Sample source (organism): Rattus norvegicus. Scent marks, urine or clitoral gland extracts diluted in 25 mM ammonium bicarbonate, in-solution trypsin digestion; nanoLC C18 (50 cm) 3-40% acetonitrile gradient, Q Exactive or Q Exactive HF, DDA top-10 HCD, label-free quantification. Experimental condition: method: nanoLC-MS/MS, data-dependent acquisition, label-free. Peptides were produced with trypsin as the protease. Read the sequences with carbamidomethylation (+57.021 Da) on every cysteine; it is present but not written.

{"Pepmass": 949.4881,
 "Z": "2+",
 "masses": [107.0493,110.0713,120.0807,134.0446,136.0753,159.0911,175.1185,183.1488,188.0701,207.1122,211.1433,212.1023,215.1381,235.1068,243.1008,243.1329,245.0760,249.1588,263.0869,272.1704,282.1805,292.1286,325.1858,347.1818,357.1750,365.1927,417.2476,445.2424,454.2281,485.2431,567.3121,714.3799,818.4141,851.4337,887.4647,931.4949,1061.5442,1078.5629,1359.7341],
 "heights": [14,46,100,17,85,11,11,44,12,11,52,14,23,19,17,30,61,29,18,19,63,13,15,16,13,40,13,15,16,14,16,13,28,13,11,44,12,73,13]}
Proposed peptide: NLHPLNELFPLAYIED (confidence 0.90)
PTMs: none
Calculated mass: 1896.9622 Da
Intensity explained: 82%
Bonds covered: 7 of 15
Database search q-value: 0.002
Precursor neutral mass: 1896.962 Da
Marked peaks: 110.07 immonium H, 120.08 immonium F, 134.04 y1, 136.08 immonium Y, 183.15 PL-28 internal, 207.11 AY-28 internal, 211.14 PL internal, 215.14 EL-28 internal, 235.11 AY internal, 243.13 EL internal, 245.08 y2-18, 263.09 y2, 282.18 PLA internal, 325.19 PLN internal, 347.18 b3-18, 357.18 LNE internal, 365.19 b3, 445.24 PLAY internal, 454.23 PLNE internal, 567.31 PLNEL internal, 714.38 PLNELF internal, 818.41 b7, 931.49 b8, 1061.54 b9-17, 1078.56 b9, 1359.73 b12